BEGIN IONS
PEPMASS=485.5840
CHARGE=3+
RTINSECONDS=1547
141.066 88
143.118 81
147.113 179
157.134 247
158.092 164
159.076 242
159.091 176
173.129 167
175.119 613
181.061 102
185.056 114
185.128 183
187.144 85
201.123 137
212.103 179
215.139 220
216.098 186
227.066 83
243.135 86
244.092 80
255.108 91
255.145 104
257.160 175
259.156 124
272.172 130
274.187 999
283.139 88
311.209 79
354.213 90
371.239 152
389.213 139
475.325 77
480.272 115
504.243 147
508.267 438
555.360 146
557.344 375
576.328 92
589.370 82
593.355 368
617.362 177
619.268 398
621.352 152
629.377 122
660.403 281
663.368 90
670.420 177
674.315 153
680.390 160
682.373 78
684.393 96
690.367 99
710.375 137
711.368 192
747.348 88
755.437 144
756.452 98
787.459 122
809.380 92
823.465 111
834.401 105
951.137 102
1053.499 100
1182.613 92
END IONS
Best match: RFFGLSKDDDVR (firm)
Chemical formula: C64H99N19O20; Monoisotopic mass: 1453.7314 Da; Bonds covered: 7 of 11; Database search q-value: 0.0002; From protein: 40S ribosomal protein S6 (MMYC01_200757, A0A175WH16); Protein's organism: Madurella mycetomatis; Measured neutral mass: 1453.730 Da; Residues the ladder does not order: R1-G4, S6-K7
Marked peaks: y1 = 175.119, y2 = 274.187, y3 = 389.213, y4 = 504.243, y5 = 619.268, y7 = 834.401, b4 = 508.267, b5 = 621.352, y1-NH3 = 158.092, y2-NH3 = 257.160, b6-H2O = 690.367, a4 = 480.272, a5 = 593.355

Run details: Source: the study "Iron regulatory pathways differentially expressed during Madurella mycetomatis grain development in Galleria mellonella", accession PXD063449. Species sampled: Madurella mycetomatis. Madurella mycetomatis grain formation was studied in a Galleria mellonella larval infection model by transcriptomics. Proteins were proteolysed with trypsin. Data were collected with HCD fragmentation on Q Exactive.